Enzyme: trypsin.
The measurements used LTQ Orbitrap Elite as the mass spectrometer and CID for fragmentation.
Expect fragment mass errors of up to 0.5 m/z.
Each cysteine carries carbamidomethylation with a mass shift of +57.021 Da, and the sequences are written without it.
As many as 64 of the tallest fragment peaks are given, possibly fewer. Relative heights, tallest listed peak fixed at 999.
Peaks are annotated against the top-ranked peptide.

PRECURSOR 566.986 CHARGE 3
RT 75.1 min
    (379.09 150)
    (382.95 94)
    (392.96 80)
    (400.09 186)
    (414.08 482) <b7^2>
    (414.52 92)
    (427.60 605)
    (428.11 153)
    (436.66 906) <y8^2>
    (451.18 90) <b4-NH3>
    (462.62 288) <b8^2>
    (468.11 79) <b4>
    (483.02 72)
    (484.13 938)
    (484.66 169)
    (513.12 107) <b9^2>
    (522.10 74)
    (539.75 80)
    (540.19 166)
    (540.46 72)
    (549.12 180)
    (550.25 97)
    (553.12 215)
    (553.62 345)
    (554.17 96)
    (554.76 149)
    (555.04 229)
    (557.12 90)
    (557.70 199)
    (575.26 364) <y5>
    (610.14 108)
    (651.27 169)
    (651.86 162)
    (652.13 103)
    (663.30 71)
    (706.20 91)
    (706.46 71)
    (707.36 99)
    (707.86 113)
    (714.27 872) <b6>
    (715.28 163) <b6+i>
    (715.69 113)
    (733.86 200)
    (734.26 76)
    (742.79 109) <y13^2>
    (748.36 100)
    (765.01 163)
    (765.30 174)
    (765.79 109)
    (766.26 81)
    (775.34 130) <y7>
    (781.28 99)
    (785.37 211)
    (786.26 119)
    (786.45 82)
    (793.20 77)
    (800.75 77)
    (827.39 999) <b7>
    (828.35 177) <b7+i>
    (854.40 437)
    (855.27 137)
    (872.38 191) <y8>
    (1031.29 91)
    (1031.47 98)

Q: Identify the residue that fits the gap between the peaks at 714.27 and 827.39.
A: The spacing comes out at 113.12. That corresponds to leucine or isoleucine (L/I), residue mass 113.08.

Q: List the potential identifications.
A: TIRPMDLPTVIESVK
Assignment confidence: 0.99